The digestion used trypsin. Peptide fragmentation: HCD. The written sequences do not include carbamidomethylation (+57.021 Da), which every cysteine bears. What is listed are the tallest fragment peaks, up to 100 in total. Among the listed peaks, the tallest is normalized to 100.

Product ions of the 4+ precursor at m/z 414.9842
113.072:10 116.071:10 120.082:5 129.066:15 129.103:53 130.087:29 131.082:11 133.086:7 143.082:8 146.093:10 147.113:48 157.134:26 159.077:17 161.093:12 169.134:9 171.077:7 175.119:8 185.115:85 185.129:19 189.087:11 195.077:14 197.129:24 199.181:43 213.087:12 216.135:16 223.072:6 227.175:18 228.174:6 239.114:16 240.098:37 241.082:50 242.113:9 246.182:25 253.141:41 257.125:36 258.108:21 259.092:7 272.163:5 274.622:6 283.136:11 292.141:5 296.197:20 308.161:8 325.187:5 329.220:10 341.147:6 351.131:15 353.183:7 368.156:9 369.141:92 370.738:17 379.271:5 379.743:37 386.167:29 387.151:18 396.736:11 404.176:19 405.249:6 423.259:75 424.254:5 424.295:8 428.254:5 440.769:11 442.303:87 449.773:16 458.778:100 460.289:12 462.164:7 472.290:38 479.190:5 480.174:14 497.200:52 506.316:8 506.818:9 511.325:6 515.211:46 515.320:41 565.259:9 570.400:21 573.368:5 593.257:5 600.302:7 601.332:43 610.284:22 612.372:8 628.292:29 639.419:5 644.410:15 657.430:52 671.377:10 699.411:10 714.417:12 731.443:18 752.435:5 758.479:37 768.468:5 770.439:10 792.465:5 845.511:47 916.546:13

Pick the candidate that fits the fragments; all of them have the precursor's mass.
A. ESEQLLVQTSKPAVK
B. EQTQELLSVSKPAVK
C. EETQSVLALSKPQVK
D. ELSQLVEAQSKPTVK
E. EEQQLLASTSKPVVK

E
Matched ions (b and y): 2 for A, 3 for B, 3 for C, 2 for D and 17 for E.

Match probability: 0.99
Interpreted peaks: 458.778 (y9^2+), 369.141 (b3-H2O), 442.303 (y4), 423.259 (y8^2+), 129.103 (y1-H2O), 497.200 (b4-H2O), 657.430 (y6), 241.082 (b2-H2O), 147.113 (y1), 845.511 (y8), 515.211 (b4), 199.181 (int(LL-CO)), 515.320 (y10^2+), 379.743 (y7^2+), 758.479 (y7), 240.098 (int(EQ-H2O)), 257.125 (int(QQ)), 386.167 (int(EQQ)), 130.087 (y1-NH3), 628.292 (b5), 157.134 (int(LA-CO)), 246.182 (y2), 197.129 (int(PV)), 610.284 (b5-H2O), 258.108 (int(EQ)), 570.400 (y5), 296.197 (int(PVV)), 185.129 (int(LA)), 227.175 (int(LL)), 387.151 (b3), 370.738 (y7-H2O^2+), 159.077 (int(AS)), 216.135 (int(SK)), 449.773 (y9-H2O^2+), 916.546 (y9), 161.093 (int(ST-CO)), 189.087 (int(ST)), 131.082 (int(AS-CO)), 329.220 (y6^2+), 368.156 (int(EQQ-H2O)), 506.818 (y10-H2O^2+ isotope), 169.134 (int(PV-CO)), 506.316 (y10-H2O^2+), 424.295 (y4-H2O), 600.302 (a5), 259.092 (b2), 171.077 (int(ST-H2O)), 639.419 (y6-H2O), 272.163 (int(LAS))